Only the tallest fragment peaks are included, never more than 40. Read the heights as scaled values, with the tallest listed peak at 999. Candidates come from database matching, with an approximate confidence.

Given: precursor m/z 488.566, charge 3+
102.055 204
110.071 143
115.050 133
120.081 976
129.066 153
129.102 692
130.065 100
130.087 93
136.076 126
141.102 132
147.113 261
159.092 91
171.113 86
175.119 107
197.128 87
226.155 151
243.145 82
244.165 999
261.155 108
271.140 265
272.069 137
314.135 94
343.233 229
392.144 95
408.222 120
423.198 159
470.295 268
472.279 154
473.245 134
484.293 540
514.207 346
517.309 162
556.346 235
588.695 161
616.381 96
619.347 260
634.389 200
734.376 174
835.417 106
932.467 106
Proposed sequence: EC(+57.02)K(+114.04)PTDFEVPK
Estimated probability: 99%
Next best: none
Chemical formula: C63H98N16O22S | Monoisotopic mass: 1462.6762 Da | Bond coverage: 8 of 10 | Protein: Nucleolar protein 9 (Nop9, Q8BMC4) | Location: 241-251 | Organism: Mus musculus | Neutral mass: 1462.676 Da | Order not shown by the fragments: E1-K3
Explained peaks:
102.055 a1
120.081 imm F
129.102 y1-H2O
130.087 y1-NH3
147.113 y1
197.128 internal VP
226.155 y2-H2O
244.165 y2
272.069 b2-H2O
314.135 internal PTD
343.233 y3
392.144 internal DFE
472.279 y4
514.207 b3-H2O
619.347 y5
734.376 y6
835.417 y7
932.467 y8

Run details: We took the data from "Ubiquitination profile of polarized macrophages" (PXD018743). organism=Mus musculus. Sample details: material: macrophages; treatment: interleukin-4; extract: K-ε-GG ubiquitin remnant peptide enrichment. The proteins underwent trypsin digestion. Acquisition details: instrument Q Exactive, fragmentation HCD.